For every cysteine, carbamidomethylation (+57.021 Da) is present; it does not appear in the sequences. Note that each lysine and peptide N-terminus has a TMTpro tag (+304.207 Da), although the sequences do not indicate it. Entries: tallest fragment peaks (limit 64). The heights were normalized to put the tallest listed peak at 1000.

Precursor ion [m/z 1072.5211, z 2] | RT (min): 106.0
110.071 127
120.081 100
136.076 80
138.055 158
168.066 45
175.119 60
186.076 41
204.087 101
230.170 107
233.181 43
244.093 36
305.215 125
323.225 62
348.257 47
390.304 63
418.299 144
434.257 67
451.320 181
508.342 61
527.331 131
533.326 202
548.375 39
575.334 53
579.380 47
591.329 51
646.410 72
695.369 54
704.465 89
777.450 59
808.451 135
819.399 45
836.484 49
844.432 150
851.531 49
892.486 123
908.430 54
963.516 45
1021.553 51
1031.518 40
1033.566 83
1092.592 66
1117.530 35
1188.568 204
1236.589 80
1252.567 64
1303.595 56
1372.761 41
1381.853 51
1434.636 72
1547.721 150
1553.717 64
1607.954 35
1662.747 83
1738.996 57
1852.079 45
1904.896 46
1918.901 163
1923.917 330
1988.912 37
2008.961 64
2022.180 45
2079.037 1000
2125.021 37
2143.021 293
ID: LDLMDAGTDAMDVLM[+15.9949]GR
Match confidence: fairly high, 95%
Formula: C82[13C]7H151N21[15N]2O31S3
Calculated mass: 2143.0284 Da
Explained intensity: 31%
Organism: Rattus norvegicus
Stretches of unproven order: G7-D9, A10-D12, V13-G16
What each peak is: [(175.12, "y1"), (591.33, "y5"), (908.43, "y8"), (1252.57, "y12"), (418.30, "b1"), (533.33, "b2"), (646.41, "b3"), (777.45, "b4"), (892.49, "b5"), (963.52, "b6"), (1553.72, "b12"), (527.33, "y5-CH4SO"), (844.43, "y8-CH4SO"), (1117.53, "y11-CH4SO"), (1188.57, "y12-CH4SO"), (1303.60, "y13-CH4SO"), (1434.64, "y14-CH4SO"), (1547.72, "y15-CH4SO"), (1662.75, "y16-CH4SO"), (390.30, "a1"), (305.22, "intact tag")]

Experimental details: Sample species: Rattus norvegicus. Recorded for this sample: material: hippocampus; time: young adult (8 weeks old at start); tmt mix: ethanol gavage and water gavage rats; fraction: 2. Peptides were produced with trypsin as the protease. Recorded on Q Exactive HF.